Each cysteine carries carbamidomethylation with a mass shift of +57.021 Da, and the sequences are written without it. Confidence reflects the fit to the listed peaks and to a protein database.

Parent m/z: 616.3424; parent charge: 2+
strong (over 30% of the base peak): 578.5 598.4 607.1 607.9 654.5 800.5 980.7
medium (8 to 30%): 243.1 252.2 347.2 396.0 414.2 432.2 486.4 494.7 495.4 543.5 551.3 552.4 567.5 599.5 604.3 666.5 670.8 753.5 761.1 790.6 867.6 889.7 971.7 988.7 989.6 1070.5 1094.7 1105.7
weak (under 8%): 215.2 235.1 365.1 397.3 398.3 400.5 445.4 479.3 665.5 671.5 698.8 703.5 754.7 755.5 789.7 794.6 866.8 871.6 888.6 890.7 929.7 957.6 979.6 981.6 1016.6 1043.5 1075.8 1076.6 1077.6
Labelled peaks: 607.1 -> prec-H2O^2, 980.7 -> y9, 654.5 -> y6, 578.5 -> b5, 867.6 -> y8, 1094.7 -> y10, 567.5 -> y5, 753.5 -> y7, 252.2 -> b2, 347.2 -> b3-H2O, 479.3 -> b4, 665.5 -> b6, 754.7 -> y7 isotope, 1077.6 -> y10-NH3, 235.1 -> b2-NH3, 981.6 -> y9 isotope
Match: HNLNVSPATIR(+10)
How sure: 0.99
Modified residues: a heavy SILAC label on R11 | Calculated monoisotopic mass: 1230.6708 Da | Precursor error: -0.5 ppm | Intensity explained: 38% | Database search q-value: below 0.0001 | Protein: Heat-inducible transcription repressor HrcA (hrcA, A6QHC5) | Position in protein: 33-43 | Taxon: Staphylococcus aureus | Precursor neutral mass: 1230.670 Da | Order not fixed by the main ion series: P7-R11

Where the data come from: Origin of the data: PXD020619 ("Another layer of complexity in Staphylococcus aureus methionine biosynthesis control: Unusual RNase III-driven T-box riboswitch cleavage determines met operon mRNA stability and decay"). The biological source of the sample is Staphylococcus aureus subsp. aureus str. Newman. Cleaved with trypsin. Fragment tolerance: 0.5 m/z.